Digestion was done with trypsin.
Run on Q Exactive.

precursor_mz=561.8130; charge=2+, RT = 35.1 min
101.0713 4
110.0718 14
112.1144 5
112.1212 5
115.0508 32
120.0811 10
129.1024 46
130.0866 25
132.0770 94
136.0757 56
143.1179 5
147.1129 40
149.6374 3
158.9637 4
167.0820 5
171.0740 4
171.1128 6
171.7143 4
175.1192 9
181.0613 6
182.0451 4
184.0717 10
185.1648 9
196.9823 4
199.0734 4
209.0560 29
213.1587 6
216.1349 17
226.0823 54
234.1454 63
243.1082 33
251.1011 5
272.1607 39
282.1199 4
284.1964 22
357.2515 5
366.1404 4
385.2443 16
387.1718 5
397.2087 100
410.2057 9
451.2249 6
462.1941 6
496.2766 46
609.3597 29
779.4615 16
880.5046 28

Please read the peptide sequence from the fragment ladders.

The neutral mass is 1121.611 Da for the 2+ precursor at m/z 561.8130.

The y series goes from the C-terminus, and its starting value is water plus a proton (19.018):
y1 147.1129: +128.0951 = K
y2 234.1454: +87.0325 = S
y3 397.2087: +163.0633 = Y
y4 496.2766: +99.0679 = V
y5 609.3597: +113.0831 = L/I
y7 779.4615: +170.1018 = perhaps A + V, or G + L/I (order unknown)
y8 880.5046: +101.0431 = T
From the final y ion to the full peptide (MH+): 242.11 = perhaps E + L/I, or N + Q (order unknown)

From these steps alone: [gap 242.11]T[gap 170.1018]LVYSK. Read L as L or I.

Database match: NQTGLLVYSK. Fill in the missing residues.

242.11: NQ, 242.102 by calculation
170.1018: GL, 170.106 by calculation
The whole peptide comes to 1121.608 Da, against 1121.611 measured.

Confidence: 99%
Peaks accounted for: imm Q 101.0713 | y1-H2O 129.1024 | y1-NH3 130.0866 | imm Y 136.0757 | int(GL-CO) 143.1179 | y1 147.1129 | int(GL) 171.1128 | int(LV-CO) 185.1648 | int(LV) 213.1587 | y2-H2O 216.1349 | b2-NH3 226.0823 | y2 234.1454 | b2 243.1082 | int(YS) 251.1011 | int(TGL) 272.1607 | int(GLL) 284.1964 | int(TGLL) 385.2443 | y3 397.2087 | y4 496.2766 | y5 609.3597 | y7 779.4615 | y8 880.5046